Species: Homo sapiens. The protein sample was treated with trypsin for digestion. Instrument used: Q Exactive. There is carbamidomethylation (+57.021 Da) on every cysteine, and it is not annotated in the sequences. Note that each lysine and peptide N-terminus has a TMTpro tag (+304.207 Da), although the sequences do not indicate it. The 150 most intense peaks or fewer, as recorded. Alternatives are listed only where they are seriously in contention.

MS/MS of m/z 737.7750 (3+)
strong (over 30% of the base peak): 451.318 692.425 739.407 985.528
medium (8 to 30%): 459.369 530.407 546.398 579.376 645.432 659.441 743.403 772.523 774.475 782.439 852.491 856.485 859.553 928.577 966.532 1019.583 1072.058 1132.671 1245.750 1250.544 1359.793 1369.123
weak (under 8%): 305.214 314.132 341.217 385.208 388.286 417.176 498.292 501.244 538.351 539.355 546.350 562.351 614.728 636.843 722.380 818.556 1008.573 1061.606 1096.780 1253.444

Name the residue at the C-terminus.
Lysine, K.

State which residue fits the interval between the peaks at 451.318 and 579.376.
A gap of 128.058 fits glutamine (Q), residue mass 128.059.

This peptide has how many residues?
Its length is 13 residues.

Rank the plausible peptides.
QLILSCLLNICQK (confidence 0.90)

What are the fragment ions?
whole tag at 305.214, int(LLN) at 341.217, y1 at 451.318, int(CLLN) at 501.244, b2 at 546.350, y2-NH3 at 562.351, y2 at 579.376, b3 at 659.441, y3-NH3 at 722.380, y3 at 739.407, b4 at 772.523, y4 at 852.491, b5 at 859.553, y5 at 966.532, b6 at 1019.583, b7 at 1132.671, b8 at 1245.750, b9 at 1359.793

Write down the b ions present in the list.
b2, b3, b4, b5, b6, b7, b8 and b9.

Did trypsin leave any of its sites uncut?
No.

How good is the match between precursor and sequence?
Error +11.5 ppm vs. calculated m/z 737.7665.